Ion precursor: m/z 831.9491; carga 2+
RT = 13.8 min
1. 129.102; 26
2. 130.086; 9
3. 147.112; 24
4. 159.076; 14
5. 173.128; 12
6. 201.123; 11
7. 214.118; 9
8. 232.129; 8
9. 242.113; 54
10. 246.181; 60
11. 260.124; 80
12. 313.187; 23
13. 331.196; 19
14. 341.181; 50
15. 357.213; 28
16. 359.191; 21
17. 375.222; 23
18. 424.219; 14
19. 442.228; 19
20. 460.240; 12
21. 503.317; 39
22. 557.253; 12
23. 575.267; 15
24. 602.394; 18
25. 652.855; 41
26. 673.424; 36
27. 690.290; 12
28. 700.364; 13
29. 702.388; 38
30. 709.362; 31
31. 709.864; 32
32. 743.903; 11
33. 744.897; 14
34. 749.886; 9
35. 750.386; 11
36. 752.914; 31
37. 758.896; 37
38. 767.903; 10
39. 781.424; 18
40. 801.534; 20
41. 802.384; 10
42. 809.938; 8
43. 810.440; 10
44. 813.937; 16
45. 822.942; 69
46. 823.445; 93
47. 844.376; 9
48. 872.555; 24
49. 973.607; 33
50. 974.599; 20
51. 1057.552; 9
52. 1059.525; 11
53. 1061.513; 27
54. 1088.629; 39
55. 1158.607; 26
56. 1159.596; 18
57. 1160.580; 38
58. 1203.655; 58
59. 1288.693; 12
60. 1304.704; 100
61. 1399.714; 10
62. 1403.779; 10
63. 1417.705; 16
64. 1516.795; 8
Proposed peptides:
#1 TGTVTDDTAKAVKEVK | near certain, 99%
Modified residues: none
Calculated monoisotopic mass: 1661.8836 Da
Mass error: +0.0 ppm
Matched intensity: 85%
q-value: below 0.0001
Protein match: Large ribosomal subunit protein uL1 (rplA, B2UQY5)
Species: Akkermansia muciniphila
Stretches of unproven order: A9-K10
Peak assignments:
y_1-H2O+	129.102
y_1-NH3+	130.086
y_1+	147.112
b_2+	159.076
int. TV-CO	173.128
int. TV	201.123
a_3+	232.129
b_3-H2O+	242.113
y_2+	246.181
b_3+	260.124
a_4+	331.196
b_4-H2O+	341.181
y_3-H2O+	357.213
b_4+	359.191
y_3+	375.222
b_5-H2O+	442.228
b_5+	460.240
y_4+	503.317
b_6-H2O+	557.253
b_6+	575.267
y_12++	652.855
y_6+	673.424
b_7+	690.290
b_14-H2O++	700.364
y_13++	702.388
b_14++	709.362
b_14++ isotope	709.864
y_14-H2O++	743.903
b_15-H2O++	749.886
b_15-NH3++	750.386
y_14++	752.914
b_15++	758.896
y_15++	781.424
parent-H2O++	822.942
parent-NH3++	823.445
b_9-H2O+	844.376
y_8+	872.555
y_9+	973.607
b_11+	1061.513
y_10+	1088.629
b_12+	1160.580
y_11+	1203.655
y_12+	1304.704
b_14-H2O+	1399.714
y_13+	1403.779
b_14+	1417.705
b_15+	1516.795

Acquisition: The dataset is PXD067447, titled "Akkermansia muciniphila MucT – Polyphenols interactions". Source species: Akkermansia muciniphila ATCC BAA-835. Cell pellets lysed by sonication in Tris buffer, proteins reduced, alkylated and trypsin digested; peptides analysed by nanoLC-MS/MS on an nLC1000 with an Orbitrap Exploris 480. Sample details: strain: MucT (ATCC BAA-835); material: cells; medium: basal medium; treatment: vehicle control; time: 21 h. Peptides were generated by digestion with trypsin. Acquired on Orbitrap Exploris 480 with HCD.